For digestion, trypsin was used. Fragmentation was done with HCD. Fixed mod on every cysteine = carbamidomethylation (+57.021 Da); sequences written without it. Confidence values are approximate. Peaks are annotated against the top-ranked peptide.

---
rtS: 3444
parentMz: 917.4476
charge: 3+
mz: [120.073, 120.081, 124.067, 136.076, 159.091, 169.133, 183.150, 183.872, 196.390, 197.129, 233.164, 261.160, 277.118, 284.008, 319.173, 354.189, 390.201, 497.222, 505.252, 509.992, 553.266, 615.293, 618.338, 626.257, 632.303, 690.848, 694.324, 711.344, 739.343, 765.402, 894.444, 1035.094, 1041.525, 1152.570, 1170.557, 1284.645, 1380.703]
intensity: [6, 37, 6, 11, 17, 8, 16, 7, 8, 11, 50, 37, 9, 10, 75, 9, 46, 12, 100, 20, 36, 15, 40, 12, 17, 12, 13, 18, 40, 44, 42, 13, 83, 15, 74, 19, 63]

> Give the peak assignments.
319.17 -> y3; 505.25 -> y4; 618.34 -> y5; 765.40 -> y6; 894.44 -> y7; 1041.53 -> y8; 1170.56 -> y9; 1380.70 -> y11; 690.85 -> y11++; 261.16 -> b2; 390.20 -> b3; 553.27 -> b4; 739.34 -> b5; 233.16 -> a2; 169.13 -> internal PV-CO; 197.13 -> internal PV; 277.12 -> internal EF; 632.30 -> internal PVYGTN; 120.08 -> imm F; 136.08 -> imm Y; 159.09 -> imm W

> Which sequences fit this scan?
FLEYWPVYGTNPLEFEFLWGSR
Confidence in the match: confident, 99%